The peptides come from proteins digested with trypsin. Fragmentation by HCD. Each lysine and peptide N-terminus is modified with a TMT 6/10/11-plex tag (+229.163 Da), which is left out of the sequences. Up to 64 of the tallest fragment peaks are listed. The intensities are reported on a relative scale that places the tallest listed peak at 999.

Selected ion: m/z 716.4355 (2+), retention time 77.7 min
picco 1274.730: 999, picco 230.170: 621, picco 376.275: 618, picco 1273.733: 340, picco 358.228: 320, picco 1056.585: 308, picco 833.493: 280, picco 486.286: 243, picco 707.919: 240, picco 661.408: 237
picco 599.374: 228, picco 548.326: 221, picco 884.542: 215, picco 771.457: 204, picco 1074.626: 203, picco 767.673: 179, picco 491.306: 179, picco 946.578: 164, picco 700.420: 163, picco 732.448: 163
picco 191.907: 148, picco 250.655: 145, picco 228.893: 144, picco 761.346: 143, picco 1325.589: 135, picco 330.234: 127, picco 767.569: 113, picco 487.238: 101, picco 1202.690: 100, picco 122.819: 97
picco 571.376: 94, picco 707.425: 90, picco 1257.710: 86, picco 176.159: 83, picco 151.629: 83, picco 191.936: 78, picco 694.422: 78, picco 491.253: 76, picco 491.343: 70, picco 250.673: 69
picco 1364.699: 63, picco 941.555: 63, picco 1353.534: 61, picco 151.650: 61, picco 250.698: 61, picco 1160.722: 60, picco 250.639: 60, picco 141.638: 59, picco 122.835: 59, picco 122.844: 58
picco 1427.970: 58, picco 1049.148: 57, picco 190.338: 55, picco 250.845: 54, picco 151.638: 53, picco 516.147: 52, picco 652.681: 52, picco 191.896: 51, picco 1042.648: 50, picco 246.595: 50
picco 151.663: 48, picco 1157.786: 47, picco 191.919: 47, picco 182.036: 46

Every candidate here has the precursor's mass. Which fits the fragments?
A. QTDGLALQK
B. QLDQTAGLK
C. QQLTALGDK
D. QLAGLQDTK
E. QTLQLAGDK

C fits best. Matched fragment ions of the b and y series: 4 for A, 4 for B, 16 for C, 6 for D and 10 for E.

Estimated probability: 99%
Peak assignments:
m/z 230.170: intact tag
m/z 330.234: a1
m/z 358.228: b1
m/z 376.275: y1
m/z 486.286: b2
m/z 491.306: y2
m/z 548.326: y3
m/z 571.376: a3
m/z 599.374: b3
m/z 661.408: y4
m/z 700.420: b4
m/z 707.425: parent-H2O(2+)
m/z 707.919: parent-NH3(2+)
m/z 732.448: y5
m/z 771.457: b5
m/z 833.493: y6
m/z 884.542: b6
m/z 941.555: b7
m/z 946.578: y7
m/z 1056.585: b8
m/z 1074.626: y8